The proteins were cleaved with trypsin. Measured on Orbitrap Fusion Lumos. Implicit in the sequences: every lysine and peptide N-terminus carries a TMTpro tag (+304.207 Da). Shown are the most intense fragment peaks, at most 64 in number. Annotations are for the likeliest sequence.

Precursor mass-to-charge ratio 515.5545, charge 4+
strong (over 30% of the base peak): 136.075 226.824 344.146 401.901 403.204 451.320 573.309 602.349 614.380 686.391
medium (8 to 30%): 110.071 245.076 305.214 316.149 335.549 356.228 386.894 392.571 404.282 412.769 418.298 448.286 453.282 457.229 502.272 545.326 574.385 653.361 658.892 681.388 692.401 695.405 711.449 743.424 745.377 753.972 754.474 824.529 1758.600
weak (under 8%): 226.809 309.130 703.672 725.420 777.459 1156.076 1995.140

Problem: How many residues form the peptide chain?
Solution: Residues: 13.

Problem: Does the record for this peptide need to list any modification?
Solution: No, none.

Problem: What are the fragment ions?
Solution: 451.320 is y1, 614.380 is y2, 743.424 is y3, 404.282 is b1, 574.385 is b3, 711.449 is b4, 356.228 is b4(2+), 824.529 is b5, 412.769 is b5(2+), 448.286 is b6(2+), 545.326 is b8(2+), 602.349 is b9(2+), 401.901 is b9(3+), 658.892 is b10(2+), 725.420 is y3-H2O, 309.130 is internal HGN, 110.071 is H immonium, 136.075 is Y immonium, 305.214 is tag ion

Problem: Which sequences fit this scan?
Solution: VIGHLAHGNLEYK
Chance of being right: 0.99

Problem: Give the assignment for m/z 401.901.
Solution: m/z 401.901 = b9(3+); the first 9 residues (VIGHLAHGN), charge 3+.

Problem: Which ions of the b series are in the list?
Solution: b1, b3, b4, b5, b6, b8, b9 and b10.

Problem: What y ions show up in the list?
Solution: y1, y2 and y3.